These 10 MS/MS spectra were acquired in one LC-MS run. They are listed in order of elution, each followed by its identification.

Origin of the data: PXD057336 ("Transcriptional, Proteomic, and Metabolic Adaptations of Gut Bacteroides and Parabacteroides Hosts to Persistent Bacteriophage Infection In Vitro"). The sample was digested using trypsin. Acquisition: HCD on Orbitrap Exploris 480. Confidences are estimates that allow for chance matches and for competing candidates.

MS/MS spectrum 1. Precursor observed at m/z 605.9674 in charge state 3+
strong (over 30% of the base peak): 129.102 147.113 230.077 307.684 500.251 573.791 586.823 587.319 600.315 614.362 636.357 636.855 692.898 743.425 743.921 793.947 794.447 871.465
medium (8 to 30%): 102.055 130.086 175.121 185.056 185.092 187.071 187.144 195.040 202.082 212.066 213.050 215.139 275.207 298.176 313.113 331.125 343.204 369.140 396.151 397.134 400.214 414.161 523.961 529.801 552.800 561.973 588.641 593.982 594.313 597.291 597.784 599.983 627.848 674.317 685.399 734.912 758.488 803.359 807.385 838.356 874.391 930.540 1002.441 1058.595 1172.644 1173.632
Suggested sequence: AEKVDMEAAGEAPANKGK, 0.90
Mods: none | Bond coverage: 7 of 17 | Stretches of unproven order: A1-M6, G10-E11, P13-G17
Ions assigned:
  129.102 y1-H2O
  614.362 y6
  147.113 y1
  871.465 y9
  307.684 y6++
  685.399 y7
  102.055 E immonium
  874.391 b8
  803.359 b7
  130.086 y1-NH3
  343.204 y7++
  674.317 b6

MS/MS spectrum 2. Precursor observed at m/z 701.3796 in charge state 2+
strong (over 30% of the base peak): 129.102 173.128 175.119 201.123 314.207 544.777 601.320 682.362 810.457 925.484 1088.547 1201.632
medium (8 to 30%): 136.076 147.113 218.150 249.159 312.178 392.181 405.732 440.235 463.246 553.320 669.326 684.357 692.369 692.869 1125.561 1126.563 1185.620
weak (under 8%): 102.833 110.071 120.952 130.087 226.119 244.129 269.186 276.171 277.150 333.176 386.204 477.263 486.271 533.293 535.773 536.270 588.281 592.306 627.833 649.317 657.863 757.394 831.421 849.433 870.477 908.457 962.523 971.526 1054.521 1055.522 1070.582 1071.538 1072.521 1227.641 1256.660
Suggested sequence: SILYDKELQHR, 0.99
Mods: none | Bond coverage: 10 of 10 | Stretches of unproven order: none
Ions assigned:
  173.128 a2
  201.123 b2
  601.320 y9++
  1088.547 y8
  925.484 y7
  810.457 y6
  544.777 y8++
  314.207 b3
  1201.632 y9
  682.362 y5
  175.119 y1
  553.320 y4
  692.869 p-NH3++
  312.178 y2
  440.235 y3
  136.076 Y immonium
  463.246 y7++
  692.369 p-H2O++
  392.181 int LYD
  405.732 y6++
  849.433 b7
  1227.641 b10
  657.863 y10++
  244.129 int DK
  908.457 y7-NH3
  536.270 y8-H2O++ isotope
  962.523 b8
  110.071 H immonium
  831.421 b7-H2O
  535.773 y8-H2O++

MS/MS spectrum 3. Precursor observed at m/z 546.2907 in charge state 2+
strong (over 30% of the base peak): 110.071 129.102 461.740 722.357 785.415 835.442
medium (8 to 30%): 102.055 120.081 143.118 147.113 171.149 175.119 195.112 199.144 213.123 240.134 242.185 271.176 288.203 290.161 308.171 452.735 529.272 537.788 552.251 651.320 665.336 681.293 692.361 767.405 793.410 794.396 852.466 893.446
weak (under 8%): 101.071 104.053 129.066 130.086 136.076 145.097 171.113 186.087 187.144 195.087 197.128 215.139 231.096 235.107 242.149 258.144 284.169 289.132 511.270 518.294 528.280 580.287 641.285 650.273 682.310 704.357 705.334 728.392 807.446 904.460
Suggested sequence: AGGITPDAYVK, 0.90
Mods: none | Bond coverage: 5 of 10 | Stretches of unproven order: A1-G2, P6-V10
Ions assigned:
  129.102 y1-H2O
  793.410 y7
  692.361 y6
  147.113 y1
  136.076 Y immonium
  186.087 b3
  129.066 b2
  130.086 y1-NH3
  101.071 a2

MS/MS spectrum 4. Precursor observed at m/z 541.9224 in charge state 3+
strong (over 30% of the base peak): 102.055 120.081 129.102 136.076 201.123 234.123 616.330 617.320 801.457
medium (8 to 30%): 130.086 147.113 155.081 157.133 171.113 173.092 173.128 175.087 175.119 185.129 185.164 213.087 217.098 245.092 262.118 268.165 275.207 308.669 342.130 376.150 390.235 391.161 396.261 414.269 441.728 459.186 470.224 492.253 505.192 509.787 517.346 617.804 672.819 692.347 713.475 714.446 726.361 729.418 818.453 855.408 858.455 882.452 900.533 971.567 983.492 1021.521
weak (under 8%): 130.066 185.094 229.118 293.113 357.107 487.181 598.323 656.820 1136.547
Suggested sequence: NFEPDYEIPEDKK, 0.99
Mods: none | Bond coverage: 10 of 12 | Stretches of unproven order: N1-F2, P9-E10
Ions assigned:
  616.330 y5
  129.102 y1-H2O
  136.076 Y immonium
  234.123 a2
  120.081 F immonium
  102.055 E immonium
  275.207 y2
  505.192 int EPDY
  308.669 y5++
  147.113 y1
  729.418 y6
  470.224 int PEDK
  262.118 b2
  342.130 int EPD
  245.092 b2-NH3
  391.161 b3
  858.455 y7
  390.235 y3
  1021.521 y8
  130.086 y1-NH3
  376.150 int PDY
  672.819 y11-H2O++
  1136.547 y9
  598.323 y5-H2O

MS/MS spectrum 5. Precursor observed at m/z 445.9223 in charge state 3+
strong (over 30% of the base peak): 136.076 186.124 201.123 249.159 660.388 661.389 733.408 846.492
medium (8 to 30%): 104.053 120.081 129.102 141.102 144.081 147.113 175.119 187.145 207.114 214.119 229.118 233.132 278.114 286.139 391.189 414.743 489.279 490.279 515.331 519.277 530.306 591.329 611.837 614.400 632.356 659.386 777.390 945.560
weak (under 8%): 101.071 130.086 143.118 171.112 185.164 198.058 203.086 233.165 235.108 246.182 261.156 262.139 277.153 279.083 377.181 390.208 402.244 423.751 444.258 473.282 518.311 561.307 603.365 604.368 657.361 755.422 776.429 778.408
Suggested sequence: LYNVITLKEDK, 0.99
Mods: none | Bond coverage: 9 of 10 | Stretches of unproven order: K8-E9
Ions assigned:
  136.076 Y immonium
  846.492 y7
  733.408 y6
  249.159 a2
  129.102 y1-H2O
  147.113 y1
  632.356 y5
  414.743 y7-H2O++
  611.837 y10++
  530.306 y9++
  519.277 y4
  377.181 int YNV
  423.751 y7++
  277.153 b2
  262.139 y2
  130.086 y1-NH3
  473.282 y8++

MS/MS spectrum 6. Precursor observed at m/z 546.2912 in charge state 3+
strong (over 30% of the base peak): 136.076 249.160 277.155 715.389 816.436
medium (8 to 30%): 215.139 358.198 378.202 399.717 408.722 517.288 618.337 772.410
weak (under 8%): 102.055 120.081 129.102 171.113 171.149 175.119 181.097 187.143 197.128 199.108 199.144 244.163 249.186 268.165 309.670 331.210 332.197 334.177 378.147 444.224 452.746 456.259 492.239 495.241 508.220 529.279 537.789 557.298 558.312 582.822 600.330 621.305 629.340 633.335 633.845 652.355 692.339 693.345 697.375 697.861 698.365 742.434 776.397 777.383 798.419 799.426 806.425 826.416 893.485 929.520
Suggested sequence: ELETFIKNGIESTR, 0.90
Mods: none | Bond coverage: 7 of 13 | Stretches of unproven order: E1-L2, F5-I6, N8-I10, E11-T13
Ions assigned:
  215.139 a2
  175.119 y1
  120.081 F immonium
  633.335 y11++
  492.239 y4
  776.397 y7
  102.055 a1
  452.746 y8++
  697.861 y12++
  444.224 y8-NH3++
  582.822 y10++
Probably mixed in: YITPTWGVR, charge 2, m/z 546.79; its peaks: b2 277.155, y3 331.210, b3 378.202, y4 517.288, y5 618.337, y6 715.389, y7 816.436, y8 929.520

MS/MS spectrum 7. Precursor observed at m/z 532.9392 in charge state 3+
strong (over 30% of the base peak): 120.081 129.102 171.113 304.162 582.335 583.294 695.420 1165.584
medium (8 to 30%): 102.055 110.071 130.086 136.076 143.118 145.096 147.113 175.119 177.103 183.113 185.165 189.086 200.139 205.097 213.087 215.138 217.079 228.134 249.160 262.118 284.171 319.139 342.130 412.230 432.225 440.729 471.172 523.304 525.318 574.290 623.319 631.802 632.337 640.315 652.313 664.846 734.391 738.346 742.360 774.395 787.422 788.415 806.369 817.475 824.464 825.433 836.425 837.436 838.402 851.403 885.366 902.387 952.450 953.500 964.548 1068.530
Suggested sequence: IGFNPDEEIGLGAHK, 0.99
Mods: none | Bond coverage: 13 of 14 | Stretches of unproven order: G12-A13
Ions assigned:
  120.081 F immonium
  583.294 y11++
  582.335 y6
  129.102 y1-H2O
  1165.584 y11
  171.113 b2
  695.420 y7
  147.113 y1
  412.230 y4
  102.055 E immonium
  143.118 a2
  640.315 y12++
  177.103 int GF-CO
  205.097 int GF
  471.172 int PDEE
  902.387 b8
  284.171 y2
  742.360 y14++
  953.500 y9
  262.118 int FN
  432.225 b4
  824.464 y8
  228.134 int GLG
  342.130 int PDE
  1068.530 y10
  213.087 int PD
  110.071 H immonium
  574.290 y11-H2O++
  525.318 y5
  130.086 y1-NH3
  319.139 int GFN
  631.802 y12-NH3++
  885.366 b8-NH3
Probably mixed in: KFGEGIFGADKVLSK, charge 3, m/z 532.63; its peaks: b6 632.337, y8 817.475, b8 836.425, y9 964.548

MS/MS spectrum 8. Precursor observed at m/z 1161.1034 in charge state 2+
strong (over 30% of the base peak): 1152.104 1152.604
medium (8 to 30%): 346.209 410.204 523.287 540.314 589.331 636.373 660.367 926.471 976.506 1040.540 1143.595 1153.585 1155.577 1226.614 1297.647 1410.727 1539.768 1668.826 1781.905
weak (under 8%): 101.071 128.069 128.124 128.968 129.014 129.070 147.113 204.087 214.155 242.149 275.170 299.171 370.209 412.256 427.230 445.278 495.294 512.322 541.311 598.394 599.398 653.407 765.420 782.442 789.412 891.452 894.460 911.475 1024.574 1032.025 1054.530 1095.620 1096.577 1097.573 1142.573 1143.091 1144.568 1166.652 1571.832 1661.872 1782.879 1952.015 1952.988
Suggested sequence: QIQGLIEELAATQHEAGSVAQK, 0.99
Mods: none | Bond coverage: 19 of 21 | Stretches of unproven order: Q1-I2, G17-S18
Ions assigned:
  1152.604 p-NH3++
  1152.104 p-H2O++
  1226.614 y12
  1297.647 y13
  1668.826 y16
  523.287 b5-NH3
  1155.577 y11
  410.204 b4-NH3
  926.471 y9
  1781.905 y17
  1040.540 y20++
  540.314 b5
  1410.727 y14
  1539.768 y15
  346.209 y3
  636.373 b6-NH3
  589.331 y6
  660.367 y7
  976.506 y19++
  1054.530 y10
  789.412 y8
  214.155 a2
  653.407 b6
  911.475 b8
  1032.025 y20-NH3++
  427.230 b4
  1024.574 b9
  1952.015 y19
  275.170 y2
  512.322 a5
  370.209 b3
  242.149 b2
  1095.620 b10
  101.071 a1
  894.460 b8-NH3
  891.452 y17++
  299.171 int IQG
  1166.652 b11
  765.420 b7-NH3
  1661.872 b15
  412.256 int IQGL
  445.278 y4
  147.113 y1
  782.442 b7

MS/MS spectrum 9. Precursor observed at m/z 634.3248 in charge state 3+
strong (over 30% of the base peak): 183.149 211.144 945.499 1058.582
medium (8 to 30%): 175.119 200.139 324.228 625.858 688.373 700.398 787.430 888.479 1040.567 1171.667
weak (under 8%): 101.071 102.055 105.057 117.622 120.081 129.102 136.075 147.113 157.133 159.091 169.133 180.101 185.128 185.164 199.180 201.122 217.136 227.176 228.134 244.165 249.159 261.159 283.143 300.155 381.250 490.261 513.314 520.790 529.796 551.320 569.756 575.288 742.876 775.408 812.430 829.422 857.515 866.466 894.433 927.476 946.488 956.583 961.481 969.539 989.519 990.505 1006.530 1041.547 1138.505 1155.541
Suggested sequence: LMTAPPLSEWSGQTLNR, 0.90
Mods: none | Bond coverage: 6 of 16 | Stretches of unproven order: M2-A4, P5-E9, G12-N16
Ions assigned:
  175.119 y1
  688.373 y6
  775.408 y7
  742.876 y13++
  159.091 W immonium
  217.136 a2
  102.055 E immonium
  894.433 y16++
  101.071 Q immonium
  961.481 y8

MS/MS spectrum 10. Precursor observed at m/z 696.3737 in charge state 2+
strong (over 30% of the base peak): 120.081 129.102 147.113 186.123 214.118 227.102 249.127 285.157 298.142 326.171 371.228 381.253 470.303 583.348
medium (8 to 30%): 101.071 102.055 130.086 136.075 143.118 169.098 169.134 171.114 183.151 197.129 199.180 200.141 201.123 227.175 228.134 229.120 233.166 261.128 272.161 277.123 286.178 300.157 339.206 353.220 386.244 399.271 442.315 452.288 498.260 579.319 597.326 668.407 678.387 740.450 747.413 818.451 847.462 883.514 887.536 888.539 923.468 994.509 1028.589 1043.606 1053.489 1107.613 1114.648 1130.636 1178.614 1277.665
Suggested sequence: NVALM[+15.9949]NVM[+15.9949]QLVK, 0.90
Mods: oxidation on M5 and oxidation on M8 | Bond coverage: 5 of 11 | Stretches of unproven order: N1-V2, N6-V11
Ions assigned:
  470.303 y4-NH3
  186.123 a2
  214.118 b2
  147.113 y1
  129.102 y1-H2O
  285.157 b3
  1178.614 y10
  994.509 y8
  847.462 y7
  101.071 Q immonium
  130.086 y1-NH3